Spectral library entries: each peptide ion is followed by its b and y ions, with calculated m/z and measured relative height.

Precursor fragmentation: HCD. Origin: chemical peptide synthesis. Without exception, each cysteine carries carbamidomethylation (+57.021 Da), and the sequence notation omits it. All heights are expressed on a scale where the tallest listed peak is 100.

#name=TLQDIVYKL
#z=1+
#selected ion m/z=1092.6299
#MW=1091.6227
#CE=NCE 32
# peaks
458.225=100% = b4 | 571.309=54% = b5 | 670.377=28% = b6 | 260.197=22% = y2 | 522.329=20% = y4 |
343.198=18% = b3 | 423.260=17% = y3 | 215.139=13% = b2 | 833.440=9% = b7 | 878.498=8% = y7 |
635.413=8% = y5 | 750.440=5% = y6

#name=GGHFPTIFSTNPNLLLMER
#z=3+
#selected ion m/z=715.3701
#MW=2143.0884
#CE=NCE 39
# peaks
175.119=100% = y1 | 252.109=70% = b3 | 985.550=55% = y8 | 548.286=44% = y4 | 399.178=43% = b4 |
661.370=42% = y5 | 774.454=29% = y6 | 435.202=24% = y3 | 710.362=23% = b7 | 888.497=21% = y7 |
597.278=12% = b6 | 857.430=9% = b8 | 304.162=8% = y2 | 644.340=5% = y11²⁺

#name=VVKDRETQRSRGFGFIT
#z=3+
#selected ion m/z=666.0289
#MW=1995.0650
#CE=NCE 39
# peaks
120.066=100% = y1 | 882.469=60% = b15²⁺ | 808.934=39% = b14²⁺ | 199.144=35% = b2 | 635.339=30% = y11²⁺ |
777.910=27% = y13²⁺ | 727.410=27% = b6 | 884.462=17% = y8 | 442.266=16% = b4 | 233.150=15% = y2 |
584.815=14% = y10²⁺ | 780.424=13% = b13²⁺ | 699.860=13% = y12²⁺ | 600.328=12% = b10²⁺ | 598.367=12% = b5 |
556.812=9% = b9²⁺

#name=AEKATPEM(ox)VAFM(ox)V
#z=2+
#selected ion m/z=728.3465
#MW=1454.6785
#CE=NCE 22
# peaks
501.267=100% = b5 | 955.426=79% = y8 | 669.807=78% = b12²⁺ | 265.122=69% = y2 | 412.190=47% = y3 |
1044.503=38% = b10 | 1191.571=35% = b11 | 973.466=27% = b9 | 596.289=25% = b11²⁺ | 483.227=24% = y4 |
522.755=15% = b10²⁺ | 582.296=14% = y5 | 400.219=11% = b4 | 874.398=10% = b8 | 1056.474=7% = y9 |
729.331=7% = y6 | 727.362=6% = b7 | 1127.511=6% = y10 | 329.182=5% = b3 | 487.237=5% = b9²⁺ |
628.307=5% = y11²⁺ | 201.087=3% = b2 | 1255.606=2% = y11 | 598.320=2% = b6 | 858.374=2% = y7 |
1338.607=1% = b12 | 437.702=1% = b8²⁺ | 118.086=1% = y1

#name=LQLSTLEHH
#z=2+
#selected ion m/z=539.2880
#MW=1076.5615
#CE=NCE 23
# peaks
836.426=100% = y7 | 242.150=69% = b2 | 723.342=44% = y6 | 355.234=15% = b3 | 636.310=13% = y5 |
418.717=13% = y7²⁺ | 482.746=12% = y8²⁺ | 535.262=8% = y4 | 156.077=6% = y1 | 293.136=5% = y2 |
422.178=5% = y3 | 922.499=4% = b8 | 442.266=3% = b4 | 964.485=1% = y8 | 656.398=1% = b6 |
785.440=1% = b7 | 543.314=1% = b5

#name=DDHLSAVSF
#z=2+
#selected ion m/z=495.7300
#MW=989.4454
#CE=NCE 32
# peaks
166.086=100% = y1 | 253.118=71% = y2 | 368.120=48% = b3 | 639.273=41% = b6 | 481.204=34% = b4 |
568.236=28% = b5 | 738.342=23% = b7 | 825.374=5% = b8 | 413.190=2% = b8²⁺

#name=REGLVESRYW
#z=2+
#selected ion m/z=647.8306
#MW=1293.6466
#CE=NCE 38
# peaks
684.367=100% = b6 | 611.294=87% = y4 | 464.254=84% = b8²⁺ | 1009.510=45% = y8 | 205.097=42% = y1 |
368.160=41% = y2 | 771.400=33% = b7 | 456.257=33% = b4 | 1138.553=28% = y9 | 839.405=19% = y6 |
545.786=18% = b9²⁺ | 740.336=17% = y5 | 952.489=15% = y7 | 286.151=14% = b2 | 343.172=7% = b3 |
524.262=6% = y3 | 1090.564=1% = b9

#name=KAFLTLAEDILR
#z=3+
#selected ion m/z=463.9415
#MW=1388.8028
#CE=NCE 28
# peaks
645.357=100% = y5 | 516.314=98% = y4 | 716.394=82% = y6 | 674.424=77% = b6 | 561.340=60% = b5 |
288.203=40% = y2 | 401.287=33% = y3 | 745.461=25% = b7 | 175.119=22% = y1 | 460.292=17% = b4 |
358.701=13% = y6²⁺ | 829.478=9% = y7 | 373.234=6% = b7²⁺ | 989.530=5% = b9 | 415.243=5% = y7²⁺ |
347.208=5% = b3 | 874.503=3% = b8 | 201.147=3% = y3²⁺ | 258.661=3% = y4²⁺ | 200.139=2% = b2 |
323.182=2% = y5²⁺ | 281.173=2% = b5²⁺ | 337.715=2% = b6²⁺

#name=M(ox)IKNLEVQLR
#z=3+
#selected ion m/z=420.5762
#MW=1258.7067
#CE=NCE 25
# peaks
515.330=100% = y4 | 416.262=67% = y3 | 616.349=24% = b5 | 745.391=20% = b6 | 288.203=19% = y2 |
644.373=19% = y5 | 503.265=16% = b4 | 373.199=12% = b6²⁺ | 500.301=11% = y8²⁺ | 258.169=9% = y4²⁺ |
175.119=8% = y1 | 261.127=4% = b2 | 389.222=3% = b3 | 208.634=3% = y3²⁺ | 556.843=2% = y9²⁺ |
308.678=2% = b5²⁺ | 871.500=2% = y7 | 422.733=1% = b7²⁺ | 844.460=1% = b7 | 757.457=1% = y6 |
252.136=1% = b4²⁺ | 379.232=1% = y6²⁺ | 322.690=1% = y5²⁺ | 486.763=1% = b8²⁺ | 436.253=1% = y7²⁺

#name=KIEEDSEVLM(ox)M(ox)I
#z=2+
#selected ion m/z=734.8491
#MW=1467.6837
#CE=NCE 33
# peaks
279.137=100% = y2 | 930.441=88% = b8 | 426.173=61% = y3 | 831.373=51% = b7 | 1043.526=50% = b9 |
615.298=18% = b5 | 539.257=14% = y4 | 465.724=13% = b8²⁺ | 242.186=12% = b2 | 522.266=11% = b9²⁺ |
371.229=11% = b3 | 1190.561=10% = b10 | 500.271=8% = b4 | 702.330=7% = b6 | 595.784=6% = b10²⁺ |
132.102=4% = y1 | 416.190=4% = b7²⁺ | 638.325=3% = y5

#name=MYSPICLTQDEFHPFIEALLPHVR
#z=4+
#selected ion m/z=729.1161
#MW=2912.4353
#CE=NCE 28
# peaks
508.299=100% = y4 | 844.774=66% = y21³⁺ | 873.784=62% = y22³⁺ | 295.111=43% = b2 | 254.653=34% = y4²⁺ |
382.143=29% = b3 | 1025.031=21% = y17²⁺ | 1161.589=14% = y19²⁺ | 646.380=13% = y11²⁺ | 621.383=13% = y5 |
774.728=12% = y19³⁺ | 1081.573=12% = y18²⁺ | 910.478=10% = y15²⁺ | 1090.495=9% = b18²⁺ | 812.423=9% = y20³⁺ |
1291.752=7% = y11 | 683.690=7% = y17³⁺ | 974.507=7% = y16²⁺ | 805.504=7% = y7 | 865.395=6% = b7 |
311.195=6% = y5²⁺ | 852.965=6% = y14²⁺ | 734.467=5% = y6 | 721.385=5% = y18³⁺ | 592.280=4% = b5 |
928.139=4% = y23³⁺ | 411.246=4% = y3 | 752.311=4% = b6 | 650.007=3% = y16³⁺ | 431.256=3% = y11³⁺

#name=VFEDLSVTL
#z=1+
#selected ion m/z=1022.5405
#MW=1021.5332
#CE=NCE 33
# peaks
247.144=100% = b2 | 491.214=84% = b4 | 376.187=31% = b3 | 233.150=20% = y2 | 604.298=10% = b5 |
691.330=9% = b6 | 332.218=2% = y3 | 132.102=1% = y1 | 790.398=1% = b7 | 891.446=1% = b8

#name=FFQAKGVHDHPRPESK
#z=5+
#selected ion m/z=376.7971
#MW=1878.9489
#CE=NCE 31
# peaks
713.394=100% = y6 | 425.730=96% = y7²⁺ | 629.818=81% = y11²⁺ | 147.113=80% = y1 | 234.145=53% = y2 |
357.201=44% = y6²⁺ | 551.773=41% = y9²⁺ | 486.592=32% = y13³⁺ | 850.453=29% = y7 | 483.244=28% = y8²⁺ |
460.240=25% = y4 | 368.184=24% = y9³⁺ | 462.913=18% = y12³⁺ | 965.480=16% = y8 | 420.214=15% = y11³⁺ |
693.865=15% = y12²⁺ | 284.156=14% = y7³⁺

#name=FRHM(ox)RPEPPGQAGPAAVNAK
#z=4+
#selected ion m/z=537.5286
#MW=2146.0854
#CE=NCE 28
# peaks
675.330=100% = b11²⁺ | 335.698=95% = y7²⁺ | 670.388=75% = y7 | 739.359=62% = b13²⁺ | 611.301=42% = b10²⁺ |
727.410=41% = y8 | 573.336=24% = y6 | 710.849=22% = b12²⁺ | 364.208=21% = y8²⁺ | 502.298=20% = y5 |
798.447=19% = y9 | 450.556=18% = b11³⁺ | 534.264=14% = b8²⁺ | 474.235=10% = b12³⁺ | 431.261=10% = y4 |
485.737=7% = b7²⁺ | 356.512=7% = b8³⁺ | 332.193=6% = y3 | 407.870=6% = b10³⁺ | 493.242=5% = b13³⁺ |
399.727=4% = y9²⁺ | 147.113=4% = y1